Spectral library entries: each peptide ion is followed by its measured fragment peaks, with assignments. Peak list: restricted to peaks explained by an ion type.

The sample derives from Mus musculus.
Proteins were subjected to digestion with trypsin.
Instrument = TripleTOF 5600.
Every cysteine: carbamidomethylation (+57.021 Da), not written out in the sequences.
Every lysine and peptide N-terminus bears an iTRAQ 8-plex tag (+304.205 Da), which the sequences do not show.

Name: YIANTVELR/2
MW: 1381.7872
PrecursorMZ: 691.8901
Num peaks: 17
136.0746 6 imm(Y)
158.0922 9 y1-NH3
175.1193 33 y1
288.2030 26 y2
440.2788 8 a1
468.2779 19 b1
581.3513 9 b2
617.3574 8 y5
652.3950 6 b3
714.3645 5 y6-NH3
731.3975 8 y6
766.4393 5 b4
802.4419 34 y7
915.5177 27 y8
1077.5797 7 b7-H2O
1078.5852 100 b7-NH3
1095.6041 8 b7
Reliability: 0.90

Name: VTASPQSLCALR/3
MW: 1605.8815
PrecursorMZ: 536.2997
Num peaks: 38
133.0426 15 imm(C(cam))
158.0922 11 y1-NH3
173.1282 11 int SL-CO
175.1189 35 y1
198.1229 9 int PQ-CO
201.1221 5 int SL
204.0808 10 int CA-CO
226.1191 28 int PQ
232.0743 15 int CA
271.1764 8 y2-NH3
288.2026 7 y2
295.1419 9 int SPQ-H2O
305.2128 23 tag ion
313.1480 12 int SPQ
342.2159 6 y3-NH3
345.1602 16 int LCA
359.2411 15 y3
361.1555 9 int SLC
376.2861 15 a1
404.2801 83 b1
432.1919 5 int SLCA
472.7523 5 y8²⁺
487.3167 55 b2-H2O
502.2403 10 y4-NH3
505.3282 34 b2
519.2723 50 y4
558.3532 18 b3-H2O
576.3659 41 b3
632.3522 27 y5
635.4017 12 a4
645.3816 37 b4-H2O
663.3963 47 b4
719.3867 100 y6
829.4362 8 y7-H2O
830.4212 32 y7-NH3
847.4435 49 y7
926.4860 6 y8-H2O
944.5016 57 y8
Reliability: 0.99